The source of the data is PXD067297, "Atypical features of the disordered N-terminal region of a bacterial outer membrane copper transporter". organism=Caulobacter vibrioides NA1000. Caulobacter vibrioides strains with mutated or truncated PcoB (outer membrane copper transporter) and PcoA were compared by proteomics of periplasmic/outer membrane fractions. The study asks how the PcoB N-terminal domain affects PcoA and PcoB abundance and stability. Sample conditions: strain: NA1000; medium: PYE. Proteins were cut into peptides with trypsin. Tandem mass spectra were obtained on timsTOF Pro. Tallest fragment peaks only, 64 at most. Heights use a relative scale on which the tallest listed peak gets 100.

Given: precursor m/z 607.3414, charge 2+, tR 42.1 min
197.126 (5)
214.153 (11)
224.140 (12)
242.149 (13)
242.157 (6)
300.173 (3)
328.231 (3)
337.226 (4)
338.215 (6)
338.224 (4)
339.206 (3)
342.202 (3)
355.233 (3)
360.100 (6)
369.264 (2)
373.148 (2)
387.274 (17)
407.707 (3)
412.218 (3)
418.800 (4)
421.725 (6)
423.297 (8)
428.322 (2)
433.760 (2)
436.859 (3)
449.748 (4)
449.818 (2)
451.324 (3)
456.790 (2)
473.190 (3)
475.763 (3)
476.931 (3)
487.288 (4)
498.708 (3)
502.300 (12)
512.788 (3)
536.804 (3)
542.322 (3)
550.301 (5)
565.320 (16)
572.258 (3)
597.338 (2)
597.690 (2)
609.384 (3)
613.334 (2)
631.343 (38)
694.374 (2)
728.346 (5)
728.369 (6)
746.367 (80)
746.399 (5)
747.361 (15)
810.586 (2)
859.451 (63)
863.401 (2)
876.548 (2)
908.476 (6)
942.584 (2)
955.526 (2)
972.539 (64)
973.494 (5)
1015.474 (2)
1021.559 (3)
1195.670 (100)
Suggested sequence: QLIDDAAAVLGK
Probability correct: 60%
Also possible: none of these, 40%
Precursor neutral mass: 1212.668 Da
Identified fragments:
972.539: y(10)
859.451: y(9)
242.149: b(2)
224.140: b(2)-H2O
214.153: a(2)
421.725: y(9)-NH3²⁺
337.226: b(3)-H2O
342.202: int(LID)
355.233: b(3)
955.526: y(10)-NH3